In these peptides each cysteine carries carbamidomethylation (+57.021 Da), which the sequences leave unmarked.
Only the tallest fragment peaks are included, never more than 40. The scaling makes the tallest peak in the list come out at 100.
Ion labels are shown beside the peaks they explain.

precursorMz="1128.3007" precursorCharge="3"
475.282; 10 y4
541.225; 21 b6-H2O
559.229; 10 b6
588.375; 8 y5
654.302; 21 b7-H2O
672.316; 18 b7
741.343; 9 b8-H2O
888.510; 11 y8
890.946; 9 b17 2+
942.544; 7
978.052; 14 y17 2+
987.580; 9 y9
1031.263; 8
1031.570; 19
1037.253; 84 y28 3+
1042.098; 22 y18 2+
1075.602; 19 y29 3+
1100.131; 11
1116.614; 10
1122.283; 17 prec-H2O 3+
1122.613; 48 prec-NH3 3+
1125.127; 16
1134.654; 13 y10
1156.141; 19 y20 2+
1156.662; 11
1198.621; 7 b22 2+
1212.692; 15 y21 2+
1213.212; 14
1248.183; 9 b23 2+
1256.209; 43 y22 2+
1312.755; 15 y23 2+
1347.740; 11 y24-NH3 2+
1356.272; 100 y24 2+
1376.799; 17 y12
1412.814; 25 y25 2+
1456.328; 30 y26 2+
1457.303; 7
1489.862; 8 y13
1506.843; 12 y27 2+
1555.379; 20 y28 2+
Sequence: ASDPTSISLSLLDKHSQIINKFVNSVINTLK
Chance of being right: 0.90
Mods: none
Formula: C150H252N40O48
Matched intensity: 87%
Source protein: BPI fold-containing family A member 2 (BPIFA2, Q96DR5)
Location: 175-205
Neutral mass: 3381.880 Da
Order not shown by the fragments: A1-S2, L12-D13, H15-Q17, N20-K21, N24-V26, N28-K31

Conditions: The sample comes from Homo sapiens. Fragmentation by HCD.